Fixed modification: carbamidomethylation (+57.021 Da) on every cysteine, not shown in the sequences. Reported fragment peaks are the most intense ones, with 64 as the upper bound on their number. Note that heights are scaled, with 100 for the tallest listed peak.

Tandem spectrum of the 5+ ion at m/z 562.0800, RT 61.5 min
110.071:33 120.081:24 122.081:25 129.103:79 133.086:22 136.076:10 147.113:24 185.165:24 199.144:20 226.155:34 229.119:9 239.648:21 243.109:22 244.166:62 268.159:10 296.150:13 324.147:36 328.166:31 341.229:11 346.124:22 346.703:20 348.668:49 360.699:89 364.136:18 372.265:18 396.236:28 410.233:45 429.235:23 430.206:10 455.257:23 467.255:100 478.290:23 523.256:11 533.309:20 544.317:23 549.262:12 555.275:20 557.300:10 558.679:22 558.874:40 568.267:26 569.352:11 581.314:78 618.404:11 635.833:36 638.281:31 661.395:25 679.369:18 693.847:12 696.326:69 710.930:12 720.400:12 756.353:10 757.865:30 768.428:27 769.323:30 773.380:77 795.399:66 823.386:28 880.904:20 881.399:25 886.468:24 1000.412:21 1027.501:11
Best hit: RLAHGGQVNLDMEDHRDEDFVKPK
Probability: 0.99
Calculated monoisotopic mass: 2805.3617 Da
Precursor error: +0.7 ppm
Matched intensity: 53%
Neutral mass: 2805.364 Da
Residues the ladder does not order: R1-A3, G6-Q7, E13-D14, H15-D19, F20-V21
Annotation:
- 110.071: imm. H
- 120.081: imm. F
- 129.103: y1-18
- 147.113: y1
- 226.155: y2-18
- 229.119: int. LD
- 239.648: b4^2
- 243.109: int. GGQ
- 244.166: y2
- 268.159: b5^2
- 341.229: b3
- 360.699: b7^2
- 372.265: y3
- 410.233: b8^2
- 467.255: b9^2
- 478.290: b4
- 549.262: y13^3
- 558.679: prec-17^5
- 558.874: prec-17^5+i
- 581.314: b11^2
- 618.404: y5
- 635.833: y10^2
- 696.326: y17^3
- 720.400: b7
- 757.865: y12^2
- 823.386: y13^2
- 880.904: y14^2
- 881.399: y14^2+i

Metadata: Taxonomy: Homo sapiens. Digest: trypsin. Spectra were acquired by HCD fragmentation.